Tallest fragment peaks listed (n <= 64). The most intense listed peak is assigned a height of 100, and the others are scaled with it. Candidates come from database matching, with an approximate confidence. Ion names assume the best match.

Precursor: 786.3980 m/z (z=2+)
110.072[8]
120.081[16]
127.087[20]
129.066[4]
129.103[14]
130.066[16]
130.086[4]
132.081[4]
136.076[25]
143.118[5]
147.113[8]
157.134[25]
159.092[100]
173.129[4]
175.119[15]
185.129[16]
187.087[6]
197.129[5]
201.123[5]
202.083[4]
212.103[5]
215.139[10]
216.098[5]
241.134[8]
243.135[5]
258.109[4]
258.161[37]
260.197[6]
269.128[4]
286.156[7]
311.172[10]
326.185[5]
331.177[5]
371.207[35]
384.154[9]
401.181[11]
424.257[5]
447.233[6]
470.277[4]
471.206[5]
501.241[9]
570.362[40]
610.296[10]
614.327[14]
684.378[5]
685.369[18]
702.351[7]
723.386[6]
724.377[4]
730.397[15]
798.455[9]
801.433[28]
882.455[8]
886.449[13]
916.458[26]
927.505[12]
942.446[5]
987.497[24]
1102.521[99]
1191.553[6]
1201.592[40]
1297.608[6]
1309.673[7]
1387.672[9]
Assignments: y1+ +K (147.113), y2+ +I (260.197), y5+ +PNV (570.362), y6+ +C[Carbamidomethyl] (730.397), y7+ +A (801.433), y8+ +D (916.458), y9+ +A (987.497), y10+ +D (1102.521), y11+ +V (1201.592), y12+ +W (1387.672), b2+ +AI (185.129), b3+ +W (371.207), b4+ +V (470.277), y1-H2O+ (129.103), y1-NH3+ (130.086), a2+ (157.134), int(PN) (212.103), int(ADA) (258.109), int(WV-CO) (258.161), int(WV) (286.156), int(PNV) (311.172), int(WVD) (401.181), int(PNVI) (424.257), int(C[Carbamidomethyl]PNV) (471.206), immonium W (159.092)
Call: AIWVDADAC[Carbamidomethyl]PNVIK
Assignment confidence: 99%
Could also be: none
Mods: carbamidomethylation on C9 | Formula: C70H110N18O21S | Theoretical neutral mass: 1570.7814 Da | Precursor error: +0.1 ppm | Matched intensity: 63% | Cleavages seen: 10 of 13 | Neutral mass: 1570.781 Da | Order taken from the database: A1-I2, P10-V12

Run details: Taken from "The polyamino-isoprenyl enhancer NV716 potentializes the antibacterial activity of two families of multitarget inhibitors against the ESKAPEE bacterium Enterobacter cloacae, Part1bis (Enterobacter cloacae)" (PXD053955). Taxon: Enterobacter cloacae. Sample details: strain: ATCC 23355; material: cell lysate; extract: streptavidin enrichment of click-labelled proteins. The enzyme used for digestion was trypsin. Instrument used: Q Exactive Plus. These are deconvoluted peaks, so an ion of higher charge, the precursor included, can appear at its 1+ m/z.